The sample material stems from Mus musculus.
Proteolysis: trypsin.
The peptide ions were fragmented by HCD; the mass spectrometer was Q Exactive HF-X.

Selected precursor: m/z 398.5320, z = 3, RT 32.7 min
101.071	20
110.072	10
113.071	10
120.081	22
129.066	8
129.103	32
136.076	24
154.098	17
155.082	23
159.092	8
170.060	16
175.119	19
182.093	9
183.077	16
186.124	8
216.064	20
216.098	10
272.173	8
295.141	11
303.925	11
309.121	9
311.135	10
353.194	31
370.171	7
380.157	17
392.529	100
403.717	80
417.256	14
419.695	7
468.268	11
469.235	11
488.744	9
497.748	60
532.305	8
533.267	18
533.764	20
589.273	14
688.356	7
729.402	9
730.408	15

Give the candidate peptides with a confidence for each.
QAGMTGYGRPR
Estimated confidence: 99%
Alternative assignments: none

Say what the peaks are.
175.119 is y1 +R, 272.173 is y2 +P, 353.194 is y6(2+), 403.717 is y7(2+) +T, 469.235 is y8(2+) +M, 497.748 is y9(2+) +G, 533.267 is y10(2+) +A, 468.268 is y4-NH3, 688.356 is y6-NH3, 488.744 is y9-H2O(2+), 182.093 is b2-H2O, 183.077 is b2-NH3, 101.071 is a1, 392.529 is precursor-H2O(3+), 129.066 is internal AG, 136.076 is Imm-Y, 533.764 is y10(2+) isotope

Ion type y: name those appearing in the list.
y1, y2, y6, y7, y8, y9 and y10.

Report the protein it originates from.
Transgelin (Tagln, P37804), residues 187 to 197.

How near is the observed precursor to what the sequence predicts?
The computed m/z is 398.5330; the error is therefore -2.5 ppm.